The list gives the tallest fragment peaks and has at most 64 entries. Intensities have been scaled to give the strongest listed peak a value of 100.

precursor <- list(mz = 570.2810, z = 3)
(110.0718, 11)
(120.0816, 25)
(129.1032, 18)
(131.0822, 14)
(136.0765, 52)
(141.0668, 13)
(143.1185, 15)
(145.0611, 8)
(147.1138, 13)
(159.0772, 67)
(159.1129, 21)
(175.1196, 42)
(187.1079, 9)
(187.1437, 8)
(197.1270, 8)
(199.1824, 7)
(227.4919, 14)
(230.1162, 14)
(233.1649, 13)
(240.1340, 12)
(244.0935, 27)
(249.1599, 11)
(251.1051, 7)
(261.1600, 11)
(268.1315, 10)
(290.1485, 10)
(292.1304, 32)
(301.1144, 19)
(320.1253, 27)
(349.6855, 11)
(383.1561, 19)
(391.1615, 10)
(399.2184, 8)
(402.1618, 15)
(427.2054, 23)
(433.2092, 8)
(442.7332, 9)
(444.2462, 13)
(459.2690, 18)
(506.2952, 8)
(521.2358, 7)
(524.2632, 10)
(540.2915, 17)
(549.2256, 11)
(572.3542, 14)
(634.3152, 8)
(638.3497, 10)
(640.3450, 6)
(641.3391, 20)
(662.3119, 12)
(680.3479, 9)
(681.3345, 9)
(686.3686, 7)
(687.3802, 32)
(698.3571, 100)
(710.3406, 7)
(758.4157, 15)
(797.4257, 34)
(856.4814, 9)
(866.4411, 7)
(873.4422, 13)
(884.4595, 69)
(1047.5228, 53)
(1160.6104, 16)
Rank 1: TGAD(+57.02)FLYSVGTLHDR
Estimated confidence: 70%
Other possibilities: (+57.02)-TGADFLYSVGTLHDR (20%)
Ion assignments under the best match: 110.0718 is Imm-H | 120.0816 is Imm-F | 131.0822 is a(2)+ | 136.0765 is Imm-Y | 141.0668 is b(2)-H2O+ | 159.0772 is b(2)+ | 159.1129 is internal SV-CO | 175.1196 is y(1)+ | 187.1079 is internal SV | 230.1162 is b(3)+ | 233.1649 is internal FL-CO | 244.0935 is internal AD(+57.02) | 251.1051 is internal YS | 261.1600 is internal FL | 290.1485 is y(2)+ | 292.1304 is internal D(+57.02)F-CO | 301.1144 is internal GAD(+57.02) | 320.1253 is internal D(+57.02)F | 349.6855 is y(6)++ | 391.1615 is internal AD(+57.02)F | 399.2184 is y(7)++ | 402.1618 is b(4)+ | 427.2054 is y(3)+ | 433.2092 is internal D(+57.02)FL | 442.7332 is y(8)++ | 521.2358 is a(5)+ | 524.2632 is y(9)++ | 540.2915 is y(4)+ | 549.2256 is b(5)+ | 641.3391 is y(5)+ | 662.3119 is b(6)+ | 680.3479 is y(6)-H2O+ | 681.3345 is y(6)-NH3+ | 698.3571 is y(6)+ | 710.3406 is b(13)++ | 797.4257 is y(7)+ | 866.4411 is y(8)-H2O+ | 884.4595 is y(8)+ | 1047.5228 is y(9)+ | 1160.6104 is y(10)+

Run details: Digestion of the proteins employed trypsin. The peptide ions were fragmented by HCD; the mass spectrometer was Q Exactive HF.